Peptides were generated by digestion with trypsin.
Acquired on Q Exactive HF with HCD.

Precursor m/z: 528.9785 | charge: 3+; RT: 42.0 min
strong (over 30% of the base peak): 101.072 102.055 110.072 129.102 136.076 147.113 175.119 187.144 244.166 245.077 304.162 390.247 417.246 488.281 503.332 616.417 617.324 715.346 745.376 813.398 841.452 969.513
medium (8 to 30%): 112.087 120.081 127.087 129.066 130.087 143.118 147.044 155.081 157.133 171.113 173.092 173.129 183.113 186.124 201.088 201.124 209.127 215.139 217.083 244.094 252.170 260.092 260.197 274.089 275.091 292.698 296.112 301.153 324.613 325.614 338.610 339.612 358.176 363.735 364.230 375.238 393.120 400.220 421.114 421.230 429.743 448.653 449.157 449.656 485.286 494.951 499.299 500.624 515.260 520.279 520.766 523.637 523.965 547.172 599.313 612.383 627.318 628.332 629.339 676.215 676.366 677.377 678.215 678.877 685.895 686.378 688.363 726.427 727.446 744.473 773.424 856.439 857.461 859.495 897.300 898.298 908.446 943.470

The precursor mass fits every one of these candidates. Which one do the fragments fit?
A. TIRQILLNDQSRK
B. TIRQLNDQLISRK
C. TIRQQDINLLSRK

It's B: TIRQLNDQLISRK. Match counts for b and y ions: 7 for A, 16 for B and 10 for C.

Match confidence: very strong, 99%
What each peak is:
y4	503.33
y5	616.42
a2	187.14
y1-18	129.10
b7	841.45
y1	147.11
Imm-Q	101.07
y3	390.25
b8	969.51
b7^2	421.23
b3^2	186.12
y1-17	130.09
b5	612.38
y6-17	727.45
b6	726.43
b2	215.14
y6-17^2	364.23
y11^2	685.90
b4	499.30
y6	744.47
y6-18^2	363.74
y7	859.50
y4^2	252.17
Imm-R-17	112.09